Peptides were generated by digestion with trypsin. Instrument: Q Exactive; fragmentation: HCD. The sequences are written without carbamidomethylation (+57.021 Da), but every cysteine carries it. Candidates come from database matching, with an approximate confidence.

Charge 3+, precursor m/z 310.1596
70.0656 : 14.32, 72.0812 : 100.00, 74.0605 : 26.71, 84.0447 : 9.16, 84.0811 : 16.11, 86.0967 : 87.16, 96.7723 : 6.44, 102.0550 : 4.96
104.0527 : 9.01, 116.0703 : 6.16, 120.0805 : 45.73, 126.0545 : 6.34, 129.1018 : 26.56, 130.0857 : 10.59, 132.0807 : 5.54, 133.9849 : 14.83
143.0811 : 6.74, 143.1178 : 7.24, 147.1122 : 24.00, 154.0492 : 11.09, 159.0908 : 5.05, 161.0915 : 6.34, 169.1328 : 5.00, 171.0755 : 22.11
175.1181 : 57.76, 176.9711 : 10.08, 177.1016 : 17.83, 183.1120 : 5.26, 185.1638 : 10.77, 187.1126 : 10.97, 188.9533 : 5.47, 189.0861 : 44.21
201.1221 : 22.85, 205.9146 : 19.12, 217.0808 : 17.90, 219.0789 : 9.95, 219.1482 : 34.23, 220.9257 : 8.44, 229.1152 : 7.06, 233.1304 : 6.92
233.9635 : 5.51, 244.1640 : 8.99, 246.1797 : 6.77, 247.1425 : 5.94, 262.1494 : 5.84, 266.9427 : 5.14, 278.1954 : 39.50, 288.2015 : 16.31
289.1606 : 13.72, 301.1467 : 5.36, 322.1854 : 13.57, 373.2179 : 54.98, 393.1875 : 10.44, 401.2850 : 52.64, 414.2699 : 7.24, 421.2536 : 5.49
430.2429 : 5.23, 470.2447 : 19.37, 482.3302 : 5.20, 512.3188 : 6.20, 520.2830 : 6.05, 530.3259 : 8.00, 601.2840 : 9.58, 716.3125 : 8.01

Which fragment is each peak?
mz,ion
175.1181,y1
470.2447,y4
601.2840,y5
301.1467,y5++
716.3125,y6
185.1638,a2
72.0812,V immonium
74.0605,T immonium
86.0967,L/I immonium
104.0527,M immonium

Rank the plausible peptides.
VLDMGTHR
Certainty: almost certain, 98%
Not ruled out: n/a

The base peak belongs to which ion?
m/z 72.0812: V immonium, the immonium ion of valine.

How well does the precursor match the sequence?
The mass error is -2.9 ppm, as the calculated m/z is 310.1605.